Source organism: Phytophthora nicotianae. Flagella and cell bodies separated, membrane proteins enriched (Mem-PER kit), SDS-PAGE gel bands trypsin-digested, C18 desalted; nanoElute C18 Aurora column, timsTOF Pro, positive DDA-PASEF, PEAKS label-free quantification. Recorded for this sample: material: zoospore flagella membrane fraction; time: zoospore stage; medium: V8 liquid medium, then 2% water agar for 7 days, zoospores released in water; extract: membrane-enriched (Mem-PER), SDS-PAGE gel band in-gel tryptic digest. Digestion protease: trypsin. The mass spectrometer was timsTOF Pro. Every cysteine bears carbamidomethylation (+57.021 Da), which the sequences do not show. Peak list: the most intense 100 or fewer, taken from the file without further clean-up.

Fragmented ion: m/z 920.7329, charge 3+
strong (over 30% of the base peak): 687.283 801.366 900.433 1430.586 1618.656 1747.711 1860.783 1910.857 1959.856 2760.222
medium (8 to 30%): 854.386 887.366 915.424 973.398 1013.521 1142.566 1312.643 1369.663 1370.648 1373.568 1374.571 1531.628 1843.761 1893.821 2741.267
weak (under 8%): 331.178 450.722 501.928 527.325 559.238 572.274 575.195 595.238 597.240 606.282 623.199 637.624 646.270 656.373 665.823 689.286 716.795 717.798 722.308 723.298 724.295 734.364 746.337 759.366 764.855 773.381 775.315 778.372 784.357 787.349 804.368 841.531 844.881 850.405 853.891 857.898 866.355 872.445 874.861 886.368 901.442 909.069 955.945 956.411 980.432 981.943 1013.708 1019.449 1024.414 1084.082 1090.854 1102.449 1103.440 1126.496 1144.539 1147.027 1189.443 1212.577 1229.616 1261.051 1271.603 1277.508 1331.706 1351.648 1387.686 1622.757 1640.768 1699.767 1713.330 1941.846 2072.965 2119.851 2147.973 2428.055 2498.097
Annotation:
ion	m/z
y5	595.238
y6	723.298
y7	886.368
y8	973.398
y9	1102.449
y12	1373.568
y12++	687.283
y13	1430.586
y14	1531.628
y15	1618.656
y16	1747.711
y17	1860.783
y18	1959.856
y18++	980.432
y19	2072.965
y21++	1144.539
b7	801.366
b8	900.433
b9	1013.521
b10	1142.566
b11	1229.616
b13	1387.686
b22	2428.055
y17-NH3	1843.761
y18-H2O	1941.846
b11-NH3	1212.577
b12-H2O	1312.643
b13-H2O	1369.663
b13-NH3	1370.648
b16-H2O	1640.768
b20-H2O	2147.973
a8	872.445
prec	2760.222
y6 M+1	724.295
b8 M+1	901.442
First choice: IEDDSQIVIESTGPSSESYQDM(+15.99)ADK [90%]
Precursor mass error: -7.2 ppm | Bonds covered: 15 of 24 | Protein match: Actin-depolymerizing factor (AM587_10014269, W2IRR1) | Observed mass: 2759.177 Da | Residues whose order the peaks leave open: I1-D4, S5-Q6, P14-S16, D21-M22, A23-K25